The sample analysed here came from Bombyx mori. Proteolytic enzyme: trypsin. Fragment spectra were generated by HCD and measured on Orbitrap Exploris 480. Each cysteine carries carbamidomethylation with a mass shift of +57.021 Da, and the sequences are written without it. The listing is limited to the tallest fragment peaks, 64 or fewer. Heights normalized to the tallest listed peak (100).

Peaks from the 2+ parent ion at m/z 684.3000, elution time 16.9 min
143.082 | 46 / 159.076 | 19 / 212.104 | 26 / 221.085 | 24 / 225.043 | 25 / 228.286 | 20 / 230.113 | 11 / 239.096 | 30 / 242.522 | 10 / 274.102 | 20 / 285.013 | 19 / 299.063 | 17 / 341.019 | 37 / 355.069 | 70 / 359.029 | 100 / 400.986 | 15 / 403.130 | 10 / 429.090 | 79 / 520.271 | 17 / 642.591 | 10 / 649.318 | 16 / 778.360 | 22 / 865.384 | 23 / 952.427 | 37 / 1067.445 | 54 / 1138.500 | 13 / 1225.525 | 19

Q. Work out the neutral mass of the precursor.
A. 1366.585 Da, where the mass equals 2 times (m/z − 1.00728).

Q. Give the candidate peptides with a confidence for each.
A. AASADSSEEANSTK
Match confidence: almost certain

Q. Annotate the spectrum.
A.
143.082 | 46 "b2" / 159.076 | 19 "none" / 212.104 | 26 "b3-H2O" / 221.085 | 24 "none" / 225.043 | 25 "none" / 228.286 | 20 "none" / 230.113 | 11 "b3" / 239.096 | 30 "none" / 242.522 | 10 "none" / 274.102 | 20 "int. SAD" / 285.013 | 19 "none" / 299.063 | 17 "none" / 341.019 | 37 "none" / 355.069 | 70 "none" / 359.029 | 100 "none" / 400.986 | 15 "none" / 403.130 | 10 "none" / 429.090 | 79 "none" / 520.271 | 17 "y5" / 642.591 | 10 "none" / 649.318 | 16 "y6" / 778.360 | 22 "y7" / 865.384 | 23 "y8" / 952.427 | 37 "y9" / 1067.445 | 54 "y10" / 1138.500 | 13 "y11" / 1225.525 | 19 "y12"

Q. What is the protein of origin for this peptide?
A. TOG domain-containing protein (A0A8R2M2N8), residues 1158 to 1171; the same sequence is also encoded elsewhere (other genes: 2).

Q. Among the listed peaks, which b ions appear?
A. b2 and b3.